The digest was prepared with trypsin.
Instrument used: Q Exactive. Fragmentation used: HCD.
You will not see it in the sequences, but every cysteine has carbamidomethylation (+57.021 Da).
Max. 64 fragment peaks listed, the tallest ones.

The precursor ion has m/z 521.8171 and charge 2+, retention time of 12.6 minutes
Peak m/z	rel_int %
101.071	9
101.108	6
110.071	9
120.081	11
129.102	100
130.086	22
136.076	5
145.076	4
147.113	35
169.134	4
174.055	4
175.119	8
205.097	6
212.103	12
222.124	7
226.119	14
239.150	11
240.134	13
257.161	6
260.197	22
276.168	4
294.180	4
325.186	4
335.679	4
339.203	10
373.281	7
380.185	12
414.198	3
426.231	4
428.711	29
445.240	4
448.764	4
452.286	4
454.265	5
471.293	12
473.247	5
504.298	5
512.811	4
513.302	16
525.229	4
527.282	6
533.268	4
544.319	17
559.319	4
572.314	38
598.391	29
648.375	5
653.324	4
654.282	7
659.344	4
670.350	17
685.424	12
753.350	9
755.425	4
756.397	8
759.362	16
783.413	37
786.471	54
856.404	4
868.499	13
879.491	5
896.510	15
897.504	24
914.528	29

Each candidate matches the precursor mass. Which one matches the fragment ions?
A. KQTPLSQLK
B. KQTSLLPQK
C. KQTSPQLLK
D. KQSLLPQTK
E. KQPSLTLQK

C, which is KQTSPQLLK. Matched ions (b and y): 8 for A, 9 for B, 12 for C, 6 for D and 6 for E.

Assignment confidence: 0.99
Ions assigned: 101.071: Q immonium, 101.108: a_1, 129.102: y_1-H2O, 130.086: y_1-NH3, 147.113: y_1, 226.119: internal-PQ, 239.150: b_2-H2O, 240.134: b_2-NH3, 257.161: b_2, 260.197: y_2, 335.679: b_6++, 339.203: internal-PQL, 373.281: y_3, 414.198: internal-QTSP, 426.231: internal-SPQL, 445.240: b_4, 448.764: b_8++, 452.286: internal-PQLL, 512.811: precursor-H2O++, 513.302: precursor-NH3++, 598.391: y_5, 653.324: b_6-NH3, 670.350: b_6, 685.424: y_6, 786.471: y_7, 879.491: b_8-NH3, 897.504: y_8-NH3, 914.528: y_8